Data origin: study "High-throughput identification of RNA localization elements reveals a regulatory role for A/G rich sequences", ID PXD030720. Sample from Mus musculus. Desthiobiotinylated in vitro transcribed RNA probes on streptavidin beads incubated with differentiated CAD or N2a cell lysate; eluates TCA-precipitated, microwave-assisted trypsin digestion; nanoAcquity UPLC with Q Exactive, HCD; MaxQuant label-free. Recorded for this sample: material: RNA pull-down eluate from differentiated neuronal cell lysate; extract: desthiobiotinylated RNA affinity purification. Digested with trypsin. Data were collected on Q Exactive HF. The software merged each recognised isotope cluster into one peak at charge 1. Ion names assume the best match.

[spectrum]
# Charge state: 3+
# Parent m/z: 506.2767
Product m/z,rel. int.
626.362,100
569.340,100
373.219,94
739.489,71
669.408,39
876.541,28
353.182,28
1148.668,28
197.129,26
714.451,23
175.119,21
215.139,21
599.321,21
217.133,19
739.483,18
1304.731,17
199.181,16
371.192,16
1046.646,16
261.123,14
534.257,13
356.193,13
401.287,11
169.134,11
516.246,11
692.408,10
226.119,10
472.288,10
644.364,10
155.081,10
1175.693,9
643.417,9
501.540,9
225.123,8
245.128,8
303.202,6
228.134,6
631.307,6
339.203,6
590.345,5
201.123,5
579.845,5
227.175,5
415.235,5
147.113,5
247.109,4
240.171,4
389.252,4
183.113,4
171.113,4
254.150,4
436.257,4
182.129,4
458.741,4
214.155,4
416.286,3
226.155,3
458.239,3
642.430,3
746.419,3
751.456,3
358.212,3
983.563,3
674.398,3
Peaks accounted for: 175.119: y1; 373.219: y3; 472.288: y4; 569.340: y5; 626.362: y6; 983.563: y9; 371.192: b3; 534.257: b4; 631.307: b5; 356.193: y3-NH3; 228.134: y4-NH3++; 225.123: b2-H2O; 353.182: b3-H2O; 516.246: b4-H2O; 215.139: a2; 155.081: internal GP; 169.134: internal PV-CO; 171.113: internal LG; 197.129: internal PV; 217.133: internal PF-CO; 245.128: internal PF; 254.150: internal GPV; 261.123: internal YP; 358.212: internal PFL; 415.235: internal PFLG
Proposed peptide: EIQYPFLGPVPTR
Estimated confidence: 99%
Chemical formula: C72H109N17O19; Protein's organism: Mus musculus; Observed mass: 1515.808 Da; Order not shown by the fragments: E1-Q3, F6-L7, P11-T12